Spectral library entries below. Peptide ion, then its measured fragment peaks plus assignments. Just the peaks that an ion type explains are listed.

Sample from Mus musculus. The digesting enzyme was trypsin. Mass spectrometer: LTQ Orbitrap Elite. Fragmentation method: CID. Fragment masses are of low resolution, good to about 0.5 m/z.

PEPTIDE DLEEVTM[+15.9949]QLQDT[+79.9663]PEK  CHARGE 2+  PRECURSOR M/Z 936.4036
373.14 13 y3+
456.23 10 y4-H3PO4+
487.18 14 b4+
554.20 12 y4+
558.29 8 a5+
571.25 7 y5-H3PO4+
586.22 20 b5+
669.23 29 y5+ or b6-H2O+
687.24 11 b6+
757.74 11 y12++
779.21 17 y6-H2O+
780.25 23 y6-NH3+
797.23 21 y6+
813.23 7 y13-H2O++
816.26 12 b7-H2O+
822.52 20 y13++
834.30 15 b7+
887.51 100 p-H3PO4++
910.34 40 y7+
911.26 21 y7+ isotope
962.36 14 b8+
1021.38 22 y8-NH3+
1022.37 7 y8-NH3+ isotope
1038.35 7 y8+
1057.51 10 b9-H2O+
1075.46 32 b9+
1076.47 16 b9+ isotope
1185.40 28 y9+
1203.43 19 b10+
1204.52 8 b10+ isotope
1286.47 59 y10+
1287.46 32 y10+ isotope
1318.44 17 b11+
1319.41 12 b11+ isotope
1385.50 13 y11+
1401.49 16 b12-H3PO4+
1402.47 8 b12-H3PO4+ isotope
Certainty: confident